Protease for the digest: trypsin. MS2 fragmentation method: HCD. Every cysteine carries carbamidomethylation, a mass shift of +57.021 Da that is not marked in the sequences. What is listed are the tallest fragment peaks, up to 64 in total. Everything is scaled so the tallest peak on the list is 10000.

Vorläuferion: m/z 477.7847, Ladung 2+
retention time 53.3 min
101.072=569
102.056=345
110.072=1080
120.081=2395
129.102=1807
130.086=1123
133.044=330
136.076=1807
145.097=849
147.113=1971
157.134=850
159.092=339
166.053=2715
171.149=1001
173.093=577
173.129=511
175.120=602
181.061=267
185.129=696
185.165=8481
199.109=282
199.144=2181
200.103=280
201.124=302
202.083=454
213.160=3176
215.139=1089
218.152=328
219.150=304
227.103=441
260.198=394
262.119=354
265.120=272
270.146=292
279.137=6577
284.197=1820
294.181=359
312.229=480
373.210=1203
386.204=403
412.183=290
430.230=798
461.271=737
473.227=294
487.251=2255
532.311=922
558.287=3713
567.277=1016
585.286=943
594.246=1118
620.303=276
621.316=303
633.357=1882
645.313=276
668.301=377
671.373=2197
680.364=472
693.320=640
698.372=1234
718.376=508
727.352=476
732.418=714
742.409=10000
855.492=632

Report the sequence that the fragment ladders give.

For the precursor at m/z 477.7847 in charge state 2+, the neutral mass is 953.555 Da.

The y-ion series, read from the C-terminus, with a start of 19.018 (water plus a proton):
y1 147.113: +128.095 = K
y3 373.210: +226.097 = a gap that could be E + P
y4 430.230: +57.020 = G
y5 487.251: +57.021 = G
y6 558.287: +71.036 = A
y7 671.373: +113.086 = L/I
y8 742.409: +71.036 = A
y9 855.492: +113.083 = L/I
From the final y ion to the whole peptide (MH+): 99.07 = V

The b-ion series, read from the N-terminus, with a start of 1.007 (one proton):
b2 213.160: +212.153 = a gap that could be L/I + V
b3 284.197: +71.037 = A

Partial sequence: VLALAGG[226.097]K. L = Leu or Ile.

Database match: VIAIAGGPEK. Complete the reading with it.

Gap 226.097 -> PE (226.095)
Total: 953.555 Da calculated, 953.555 Da from the precursor.

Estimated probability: 99%
Fragment matches:
- imm. E, 102.056
- y1-H2O, 129.102
- y1-NH3, 130.086
- y1, 147.113
- int(IA-CO), 157.134
- int(IA), 185.129
- a2, 185.165
- int(PE-CO), 199.109
- b2, 213.160
- int(PE), 227.103
- b3, 284.197
- y3, 373.210
- y4, 430.230
- y5, 487.251
- y6, 558.287
- y7, 671.373
- y8, 742.409
- y9, 855.492